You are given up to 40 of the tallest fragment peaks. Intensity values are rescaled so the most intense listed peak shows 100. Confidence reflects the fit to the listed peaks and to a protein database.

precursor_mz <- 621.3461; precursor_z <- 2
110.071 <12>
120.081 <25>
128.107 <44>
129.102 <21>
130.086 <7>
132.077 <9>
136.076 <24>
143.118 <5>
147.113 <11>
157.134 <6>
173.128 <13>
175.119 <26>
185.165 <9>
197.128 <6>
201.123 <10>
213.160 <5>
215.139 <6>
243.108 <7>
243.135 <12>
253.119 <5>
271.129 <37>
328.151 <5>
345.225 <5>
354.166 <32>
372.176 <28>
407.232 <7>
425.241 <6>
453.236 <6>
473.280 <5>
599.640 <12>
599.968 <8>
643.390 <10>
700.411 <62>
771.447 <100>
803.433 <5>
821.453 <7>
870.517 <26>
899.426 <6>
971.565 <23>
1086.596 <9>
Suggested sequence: [+42.0106]-LDTVAGGLQGLR [medium, 80%] or anything else [very low, 20%]
Fragment annotation: [(128.107, "a1+"), (173.128, "internal TV-CO"), (175.119, "y1+"), (201.123, "internal TV"), (243.135, "a2+"), (253.119, "b2-H2O+"), (271.129, "b2+"), (345.225, "y3+"), (354.166, "b3-H2O+"), (372.176, "b3+"), (453.236, "b4-H2O+"), (473.280, "y4+"), (643.390, "y6+"), (700.411, "y7+"), (771.447, "y8+"), (870.517, "y9+"), (971.565, "y10+"), (1086.596, "y11+")]

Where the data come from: The sample is from Homo sapiens. Sample conditions: material: integrin adhesion complexes from keratinocytes; time: 72 h culture; extract: DTBP-crosslinked integrin adhesion complex isolation, in-gel trypsin digestion. For digestion, trypsin was used. The peptides were measured on Q Exactive HF.